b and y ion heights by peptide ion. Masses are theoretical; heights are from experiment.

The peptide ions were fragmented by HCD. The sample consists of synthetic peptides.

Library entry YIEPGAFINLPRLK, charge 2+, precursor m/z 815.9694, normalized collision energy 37
147.113:0.031 (y1)
260.197:0.019 (y2)
277.155:0.393 (b2)
406.197:0.053 (b3)
416.298:0.037 (y3)
427.285:0.014 (y7^2)
500.819:0.029 (y8^2)
503.250:0.012 (b4)
513.351:0.497 (y4)
536.337:0.019 (y9^2)
564.848:0.025 (y10^2)
613.374:0.183 (y11^2)
626.435:0.204 (y5)
631.309:0.009 (b6)
740.478:0.639 (y6)
853.562:0.434 (y7)
1000.630:0.390 (y8)
1071.667:0.117 (y9)
1128.689:0.289 (y10)
1225.742:1.000 (y11)
1354.784:0.185 (y12)

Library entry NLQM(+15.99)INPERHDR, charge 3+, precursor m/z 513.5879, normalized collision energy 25
175.119:0.048 (y1)
228.134:0.131 (b2)
290.146:0.002 (y2)
292.157:0.006 (y4^2)
356.193:0.044 (b3)
405.204:0.054 (y6^2)
427.205:0.004 (y3)
462.226:0.087 (y7^2)
503.228:0.019 (b4)
518.768:0.130 (y8^2)
592.285:0.365 (y9^2)
616.312:0.024 (b5)
625.309:0.026 (b10^2)
656.315:1.000 (y10^2)
682.822:0.010 (b11^2)
712.857:0.034 (y11^2)
730.355:0.002 (b6)

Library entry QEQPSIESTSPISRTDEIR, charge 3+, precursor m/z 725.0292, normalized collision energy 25
258.108:0.080 (b2)
288.203:0.052 (y2)
386.167:0.102 (b3)
417.246:0.022 (y3)
543.799:0.028 (y9^2)
587.315:0.025 (y10^2)
633.320:0.113 (y5)
637.839:0.042 (y11^2)
681.355:0.166 (y12^2)
745.876:0.289 (y13^2)
802.418:0.089 (y14^2)
845.934:0.111 (y15^2)
894.460:1.000 (y16^2)
958.490:0.183 (y17^2)
1023.011:0.029 (y18^2)

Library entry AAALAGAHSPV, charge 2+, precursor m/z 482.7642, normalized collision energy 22
118.086:0.080 (y1)
143.081:0.313 (b2)
214.119:0.540 (b3)
215.139:0.118 (y2)
302.171:0.052 (y3)
327.203:0.378 (b4)
376.208:0.114 (y8^2)
398.240:0.292 (b5)
411.727:0.241 (y9^2)
439.230:0.048 (y4)
447.246:0.052 (y10^2)
510.267:0.071 (y5)
567.289:0.716 (y6)
638.326:1.000 (y7)
750.389:0.097 (b9)
751.410:0.334 (y8)
822.447:0.338 (y9)

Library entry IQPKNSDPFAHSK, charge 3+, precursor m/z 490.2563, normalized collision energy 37
147.113:0.079 (y1)
234.145:0.306 (y2)
242.150:0.295 (b2)
343.685:0.183 (y6^2)
371.204:0.417 (y3)
442.241:0.301 (y4)
514.264:0.023 (b9^2)
565.783:0.091 (y10^2)
589.309:0.246 (y5)
614.309:0.092 (y11^2)
686.362:1.000 (y6)
783.400:0.020 (b7)
801.389:0.059 (y7)
888.421:0.114 (y8)
1002.464:0.323 (y9)
1130.559:0.035 (y10)